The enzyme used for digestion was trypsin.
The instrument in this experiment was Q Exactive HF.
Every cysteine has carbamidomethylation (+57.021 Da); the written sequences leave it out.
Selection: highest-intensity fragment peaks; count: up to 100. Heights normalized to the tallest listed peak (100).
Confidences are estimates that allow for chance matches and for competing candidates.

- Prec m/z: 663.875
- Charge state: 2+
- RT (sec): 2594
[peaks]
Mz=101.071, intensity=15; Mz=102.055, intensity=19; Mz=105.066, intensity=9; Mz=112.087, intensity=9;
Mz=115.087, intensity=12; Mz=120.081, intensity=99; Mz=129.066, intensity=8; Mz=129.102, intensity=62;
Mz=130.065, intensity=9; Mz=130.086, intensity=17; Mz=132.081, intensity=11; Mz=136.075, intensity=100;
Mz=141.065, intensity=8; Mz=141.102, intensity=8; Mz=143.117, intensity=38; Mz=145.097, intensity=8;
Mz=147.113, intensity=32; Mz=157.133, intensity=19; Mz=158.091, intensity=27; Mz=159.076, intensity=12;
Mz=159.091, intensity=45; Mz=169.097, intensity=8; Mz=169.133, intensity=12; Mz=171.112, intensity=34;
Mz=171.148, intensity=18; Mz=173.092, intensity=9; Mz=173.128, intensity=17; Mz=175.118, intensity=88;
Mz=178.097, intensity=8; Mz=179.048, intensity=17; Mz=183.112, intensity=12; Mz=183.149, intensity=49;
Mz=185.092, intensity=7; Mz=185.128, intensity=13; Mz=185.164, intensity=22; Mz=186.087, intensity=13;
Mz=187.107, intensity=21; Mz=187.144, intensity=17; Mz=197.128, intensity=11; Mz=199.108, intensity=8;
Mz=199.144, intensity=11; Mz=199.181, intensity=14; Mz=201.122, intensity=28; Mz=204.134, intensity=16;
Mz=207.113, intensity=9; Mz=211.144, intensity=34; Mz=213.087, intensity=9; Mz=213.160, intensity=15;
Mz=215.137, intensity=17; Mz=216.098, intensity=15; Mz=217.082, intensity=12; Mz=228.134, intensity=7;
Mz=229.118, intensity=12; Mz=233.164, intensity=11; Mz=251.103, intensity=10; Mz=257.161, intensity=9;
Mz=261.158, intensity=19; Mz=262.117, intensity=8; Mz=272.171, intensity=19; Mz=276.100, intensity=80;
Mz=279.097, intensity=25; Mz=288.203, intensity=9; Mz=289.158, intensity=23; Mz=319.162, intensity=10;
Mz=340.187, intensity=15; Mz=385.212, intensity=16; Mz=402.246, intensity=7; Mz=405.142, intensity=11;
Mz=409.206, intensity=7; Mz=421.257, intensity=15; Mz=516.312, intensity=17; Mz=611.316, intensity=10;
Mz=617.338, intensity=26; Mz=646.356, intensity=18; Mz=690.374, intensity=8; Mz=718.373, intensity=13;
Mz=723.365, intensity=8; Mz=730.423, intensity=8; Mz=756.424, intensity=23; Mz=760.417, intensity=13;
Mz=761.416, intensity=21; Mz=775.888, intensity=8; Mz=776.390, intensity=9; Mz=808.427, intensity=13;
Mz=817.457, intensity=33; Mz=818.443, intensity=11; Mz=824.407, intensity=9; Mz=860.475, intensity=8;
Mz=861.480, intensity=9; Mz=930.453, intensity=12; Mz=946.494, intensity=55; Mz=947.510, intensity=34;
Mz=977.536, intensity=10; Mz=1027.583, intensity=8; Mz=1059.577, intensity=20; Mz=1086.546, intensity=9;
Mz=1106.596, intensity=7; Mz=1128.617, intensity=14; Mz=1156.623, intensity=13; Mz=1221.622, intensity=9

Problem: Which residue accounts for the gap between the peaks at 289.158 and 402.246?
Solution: Here the gap is 113.088, a match for leucine or isoleucine (L/I) with its residue mass of 113.084.

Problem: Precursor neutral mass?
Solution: Evaluating 2 × (m/z − 1.00728) gives 1325.735 Da.

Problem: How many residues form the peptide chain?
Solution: Peptide length = 12 residues.

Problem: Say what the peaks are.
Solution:
- 175.118: y1 +R
- 289.158: y2 +N
- 402.246: y3 +L
- 617.338: y5 +SQ
- 730.423: y6 +I
- 817.457: y7 +S
- 946.494: y8 +E
- 1059.577: y9 +L
- 1156.623: y10 +P
- 171.112: b2 +GI
- 158.091: y1-NH3
- 143.117: a2
- 101.071: Q immonium
- 102.055: E immonium
- 112.087: R-NH3 immonium

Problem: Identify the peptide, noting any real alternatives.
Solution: GIPLESISQLNR - firm, 99%